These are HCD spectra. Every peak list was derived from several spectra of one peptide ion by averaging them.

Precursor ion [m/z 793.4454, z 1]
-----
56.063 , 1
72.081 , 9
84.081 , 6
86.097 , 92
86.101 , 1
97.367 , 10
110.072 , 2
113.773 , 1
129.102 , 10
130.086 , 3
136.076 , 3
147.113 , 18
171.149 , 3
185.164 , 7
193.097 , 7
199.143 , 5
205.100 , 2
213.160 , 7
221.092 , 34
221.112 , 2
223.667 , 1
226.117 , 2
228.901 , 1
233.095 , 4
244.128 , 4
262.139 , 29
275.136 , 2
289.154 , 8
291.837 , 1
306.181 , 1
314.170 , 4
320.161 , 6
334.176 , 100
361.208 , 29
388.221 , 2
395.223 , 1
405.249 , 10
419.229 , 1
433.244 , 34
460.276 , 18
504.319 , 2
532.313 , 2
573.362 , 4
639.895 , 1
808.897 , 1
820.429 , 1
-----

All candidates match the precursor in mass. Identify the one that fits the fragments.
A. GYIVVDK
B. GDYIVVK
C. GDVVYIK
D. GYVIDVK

Option A, GYIVVDK.

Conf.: very high
Interpreted peaks: 72.081 = Imm-V | 84.081 = Imm-K-17 | 86.097 = Imm-L/I | 129.102 = y1-18 | 136.076 = Imm-Y | 147.113 = y1 | 171.149 = int VV-28 | 185.164 = int IV-28 | 193.097 = a2 | 199.143 = int VV | 213.160 = int IV | 221.092 = b2 | 244.128 = y2-18 | 262.139 = y2 | 306.181 = a3 | 314.170 = int VVD | 334.176 = b3 | 361.208 = y3 | 405.249 = a4 | 433.244 = b4 | 460.276 = y4 | 504.319 = a5 | 532.313 = b5 | 573.362 = y5